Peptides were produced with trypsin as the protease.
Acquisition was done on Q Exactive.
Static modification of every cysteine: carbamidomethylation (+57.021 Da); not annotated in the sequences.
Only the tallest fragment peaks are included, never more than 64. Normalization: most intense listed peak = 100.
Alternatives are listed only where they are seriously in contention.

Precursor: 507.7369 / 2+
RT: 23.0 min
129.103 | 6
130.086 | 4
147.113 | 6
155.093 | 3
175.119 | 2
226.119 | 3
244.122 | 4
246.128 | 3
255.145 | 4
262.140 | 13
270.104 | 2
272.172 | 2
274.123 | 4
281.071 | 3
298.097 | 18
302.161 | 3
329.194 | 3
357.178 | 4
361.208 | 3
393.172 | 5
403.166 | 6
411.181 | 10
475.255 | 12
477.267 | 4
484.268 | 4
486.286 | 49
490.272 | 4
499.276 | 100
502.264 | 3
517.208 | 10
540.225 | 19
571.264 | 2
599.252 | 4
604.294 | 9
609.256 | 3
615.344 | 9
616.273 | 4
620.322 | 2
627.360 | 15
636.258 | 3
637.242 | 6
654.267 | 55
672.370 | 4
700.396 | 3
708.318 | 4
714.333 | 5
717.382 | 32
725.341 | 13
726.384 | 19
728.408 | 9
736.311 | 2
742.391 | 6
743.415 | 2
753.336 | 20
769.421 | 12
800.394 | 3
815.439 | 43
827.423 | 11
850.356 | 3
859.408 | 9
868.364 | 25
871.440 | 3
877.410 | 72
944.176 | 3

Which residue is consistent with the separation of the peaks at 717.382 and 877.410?
The spacing comes out at 160.028. That corresponds to cysteine (C) with carbamidomethylation, residue mass 160.031.

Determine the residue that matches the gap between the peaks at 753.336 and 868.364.
Measured gap 115.028 versus residue mass 115.027: a match to aspartate (D).

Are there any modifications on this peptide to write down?
No modification to report.

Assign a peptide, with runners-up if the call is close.
HCLENVDK
Assignment confidence: 0.99

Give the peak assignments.
y7 877.410, b5 654.267, y6 717.382, b7 868.364, b6 753.336, b4 540.225, b2 298.097, y2 262.140, a6 725.341, y4 475.255, int. CLEN 517.208, b3 411.181, y5 604.294, int. CLE 403.166, y1-H2O 129.103, y1 147.113, b5-NH3 637.242, b3-H2O 393.172, y1-NH3 130.086, int. CL 274.123, int. LEN 357.178, b7-H2O 850.356, b5-H2O 636.258, y3 361.208, int. CL-CO 246.128, b6-NH3 736.311, a2 270.104

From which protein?
Spectrin beta chain, erythrocytic (SPTB, P11277), residues 111 to 118 (other genes whose proteins hold it: 2).

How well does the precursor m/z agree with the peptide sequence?
Error in ppm: -0.8 (calculated m/z 507.7373).